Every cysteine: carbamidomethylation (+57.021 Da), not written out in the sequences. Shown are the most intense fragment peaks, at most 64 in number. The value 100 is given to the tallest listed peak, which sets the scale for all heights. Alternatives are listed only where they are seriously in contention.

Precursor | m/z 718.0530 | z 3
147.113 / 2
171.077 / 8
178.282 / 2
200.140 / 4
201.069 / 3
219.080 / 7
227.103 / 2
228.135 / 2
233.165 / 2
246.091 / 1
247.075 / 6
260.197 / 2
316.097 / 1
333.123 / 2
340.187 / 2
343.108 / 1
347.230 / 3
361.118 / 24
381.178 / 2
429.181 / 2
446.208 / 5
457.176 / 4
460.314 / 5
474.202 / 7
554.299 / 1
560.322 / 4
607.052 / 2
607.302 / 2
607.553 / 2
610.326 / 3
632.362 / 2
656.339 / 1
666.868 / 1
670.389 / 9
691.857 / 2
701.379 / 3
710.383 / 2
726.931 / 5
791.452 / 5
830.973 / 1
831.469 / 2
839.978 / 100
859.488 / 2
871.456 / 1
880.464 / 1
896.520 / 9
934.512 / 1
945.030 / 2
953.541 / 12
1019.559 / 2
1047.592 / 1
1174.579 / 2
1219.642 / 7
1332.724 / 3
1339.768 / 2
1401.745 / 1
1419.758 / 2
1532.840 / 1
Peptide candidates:
* N[Deamidated]MNLPEIPRNINIGDISIK	probable
Calculated monoisotopic mass: 2151.1358 Da
Precursor mass error: +0.6 ppm
Protein: AP-3 complex subunit sigma-1 (AP3S1, Q92572)
Residues: 167-185
Species: Homo sapiens
Ion assignments:
839.98: y15++
361.12: b3
953.54: y17++
896.52: y16++
670.39: y12++
219.08: a2
474.20: b4
247.08: b2
726.93: y13++
460.31: y4
446.21: a4
791.45: y14++
200.14: int(NL-CO)
457.18: b4-NH3
347.23: y3
147.11: y1
227.10: int(PE)
831.47: y15-NH3++
333.12: a3
945.03: y17-NH3++
632.36: y6
260.20: y2
340.19: int(LPE)
859.49: y8
228.14: int(NL)
1339.77: y12
830.97: y15-H2O++
246.09: int(MN)
343.11: b3-H2O

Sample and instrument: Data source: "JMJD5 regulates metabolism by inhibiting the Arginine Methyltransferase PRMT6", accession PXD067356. Species listed for the study: Homo sapiens and Mus musculus. Sample conditions: genotype: JMJD5 wild type. Digestion: trypsin. The instrument in this experiment was Orbitrap Fusion Lumos; ions were fragmented by HCD.